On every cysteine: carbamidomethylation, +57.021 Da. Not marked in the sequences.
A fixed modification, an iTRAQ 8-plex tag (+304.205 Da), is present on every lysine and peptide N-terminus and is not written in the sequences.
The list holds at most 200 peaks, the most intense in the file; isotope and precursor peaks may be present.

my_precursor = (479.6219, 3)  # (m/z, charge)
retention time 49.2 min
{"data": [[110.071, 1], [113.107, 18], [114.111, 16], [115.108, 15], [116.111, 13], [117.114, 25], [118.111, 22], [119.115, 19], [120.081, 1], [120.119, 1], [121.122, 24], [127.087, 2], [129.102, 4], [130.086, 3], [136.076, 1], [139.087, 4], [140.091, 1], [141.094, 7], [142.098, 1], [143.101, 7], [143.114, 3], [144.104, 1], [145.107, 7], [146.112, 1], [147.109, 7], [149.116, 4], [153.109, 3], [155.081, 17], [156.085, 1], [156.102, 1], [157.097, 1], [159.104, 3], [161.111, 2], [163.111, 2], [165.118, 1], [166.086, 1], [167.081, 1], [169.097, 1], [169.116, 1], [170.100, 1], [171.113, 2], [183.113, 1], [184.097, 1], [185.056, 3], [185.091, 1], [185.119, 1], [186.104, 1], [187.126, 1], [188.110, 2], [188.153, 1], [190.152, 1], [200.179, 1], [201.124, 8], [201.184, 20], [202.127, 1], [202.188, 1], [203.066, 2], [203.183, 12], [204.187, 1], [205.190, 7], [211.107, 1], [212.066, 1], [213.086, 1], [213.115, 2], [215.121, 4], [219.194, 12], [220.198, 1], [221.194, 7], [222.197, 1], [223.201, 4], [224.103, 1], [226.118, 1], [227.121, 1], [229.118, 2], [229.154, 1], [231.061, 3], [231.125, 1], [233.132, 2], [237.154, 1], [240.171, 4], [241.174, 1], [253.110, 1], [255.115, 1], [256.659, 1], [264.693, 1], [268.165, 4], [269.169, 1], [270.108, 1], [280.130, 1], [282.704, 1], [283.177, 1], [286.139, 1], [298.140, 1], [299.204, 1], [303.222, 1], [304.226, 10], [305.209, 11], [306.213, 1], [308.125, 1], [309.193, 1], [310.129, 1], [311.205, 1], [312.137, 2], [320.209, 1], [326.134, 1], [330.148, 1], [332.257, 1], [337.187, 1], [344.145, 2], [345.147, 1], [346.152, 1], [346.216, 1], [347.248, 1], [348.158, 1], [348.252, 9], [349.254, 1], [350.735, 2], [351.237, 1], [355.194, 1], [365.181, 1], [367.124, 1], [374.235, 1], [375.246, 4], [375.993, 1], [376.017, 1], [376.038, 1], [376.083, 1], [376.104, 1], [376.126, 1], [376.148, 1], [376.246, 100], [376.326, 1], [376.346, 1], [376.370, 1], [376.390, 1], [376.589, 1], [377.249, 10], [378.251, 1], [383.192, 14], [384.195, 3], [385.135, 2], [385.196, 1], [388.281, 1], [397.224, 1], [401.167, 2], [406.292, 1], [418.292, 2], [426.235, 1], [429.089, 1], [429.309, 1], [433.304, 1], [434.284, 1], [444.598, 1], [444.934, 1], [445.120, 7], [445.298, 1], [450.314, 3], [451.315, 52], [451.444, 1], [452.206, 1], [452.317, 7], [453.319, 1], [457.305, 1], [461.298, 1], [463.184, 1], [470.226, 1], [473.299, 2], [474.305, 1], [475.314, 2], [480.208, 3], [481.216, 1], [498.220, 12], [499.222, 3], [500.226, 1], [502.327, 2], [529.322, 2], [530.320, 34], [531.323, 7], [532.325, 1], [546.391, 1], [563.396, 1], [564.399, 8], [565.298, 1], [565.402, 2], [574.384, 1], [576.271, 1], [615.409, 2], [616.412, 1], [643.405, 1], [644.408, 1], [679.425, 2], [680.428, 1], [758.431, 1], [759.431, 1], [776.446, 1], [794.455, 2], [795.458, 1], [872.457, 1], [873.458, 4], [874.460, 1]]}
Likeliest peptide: APGIDDIK, 0.99
Elemental formula: C50[13C]14H109N15[15N]2O19
Error: -4.0 ppm
Observed mass: 1435.844 Da
Order not fixed by the main ion series: none
Assignments:
113.107: tag reporter
114.111: tag reporter
115.108: tag reporter
116.111: tag reporter
117.114: tag reporter
118.111: tag reporter
119.115: tag reporter
120.119: tag reporter
121.122: tag reporter
127.087: PG-CO internal
143.114: GI-CO internal
155.081: PG internal
156.085: PG internal isotope
171.113: GI internal
201.124: ID-CO internal
202.127: ID-CO internal isotope
203.066: DD-CO internal
229.118: ID internal
231.061: DD internal
268.165: PGI internal
269.169: PGI internal isotope
282.704: y2++
286.139: GID internal
305.209: whole tag
306.213: whole tag isotope
344.145: IDD internal
345.147: IDD internal isotope
348.252: a1
349.254: a1 isotope
376.246: b1
383.192: PGID internal
384.195: PGID internal isotope
385.196: PGID internal 2nd isotope
401.167: GIDD internal
433.304: y1-H2O
451.315: y1
452.317: y1 isotope
453.319: y1 2nd isotope
473.299: b2
474.305: b2 isotope
498.220: PGIDD internal
499.222: PGIDD internal isotope
500.226: PGIDD internal 2nd isotope
502.327: a3
530.320: b3
531.323: b3 isotope
532.325: b3 2nd isotope
546.391: y2-H2O
564.399: y2
565.402: y2 isotope
615.409: a4
616.412: a4 isotope
643.405: b4
644.408: b4 isotope
679.425: y3
680.428: y3 isotope
758.431: b5
759.431: b5 isotope
776.446: y4-H2O
794.455: y4
795.458: y4 isotope
873.458: b6
874.460: b6 isotope

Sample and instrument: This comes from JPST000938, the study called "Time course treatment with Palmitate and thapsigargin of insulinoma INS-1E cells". organism=Rattus rattus. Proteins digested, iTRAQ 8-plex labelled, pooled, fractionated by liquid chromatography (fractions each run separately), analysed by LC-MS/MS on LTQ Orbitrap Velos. Experimental condition: material: INS-1E insulinoma cells; strain: INS-1E. The peptides come from proteins digested with trypsin. The peptide ions were fragmented by HCD; the mass spectrometer was LTQ Orbitrap Velos.